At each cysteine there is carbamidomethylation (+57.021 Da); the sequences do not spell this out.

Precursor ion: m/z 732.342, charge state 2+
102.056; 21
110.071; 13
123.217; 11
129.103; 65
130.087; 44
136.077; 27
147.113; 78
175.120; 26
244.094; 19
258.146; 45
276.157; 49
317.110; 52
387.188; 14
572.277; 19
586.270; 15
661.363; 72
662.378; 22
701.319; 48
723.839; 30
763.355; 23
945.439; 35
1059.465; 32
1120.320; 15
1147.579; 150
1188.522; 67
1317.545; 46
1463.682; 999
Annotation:
ion	m/z
y1	147.113
y2	276.157
y6	763.355
y9	1147.579
b3	317.110
b5	572.277
b6	701.319
b8	945.439
b9	1059.465
b10	1188.522
b11	1317.545
y1-H2O	129.103
y1-NH3	130.087
y2-H2O	258.146
y3-H2O	387.188
precursor-NH3^2	723.839
imm(E)	102.056
Rank 1: SNDVREPFNEEK - 99%
Mods: none; Elemental formula: C61H94N18O24; Calculated monoisotopic mass: 1462.6688 Da; Explained intensity: 40%; Neutral mass: 1462.669 Da; Order not shown by the fragments: S1-D3, V4-R5, P7-F8

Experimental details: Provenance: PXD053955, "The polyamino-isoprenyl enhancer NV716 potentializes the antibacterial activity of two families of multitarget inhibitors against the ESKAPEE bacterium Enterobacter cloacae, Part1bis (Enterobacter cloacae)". Organism(s): Enterobacter cloacae. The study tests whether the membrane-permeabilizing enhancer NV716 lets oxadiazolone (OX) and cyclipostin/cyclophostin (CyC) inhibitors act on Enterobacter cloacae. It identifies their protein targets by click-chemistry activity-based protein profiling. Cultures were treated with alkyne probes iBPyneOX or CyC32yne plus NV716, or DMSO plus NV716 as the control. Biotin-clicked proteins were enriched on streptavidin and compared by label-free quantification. Sample details: strain: ATCC 23355; material: cell lysate; extract: streptavidin enrichment of click-labelled proteins. Cleaved with trypsin. Measured on Q Exactive Plus. Charge deconvolution was applied to those fragments whose charge was readable.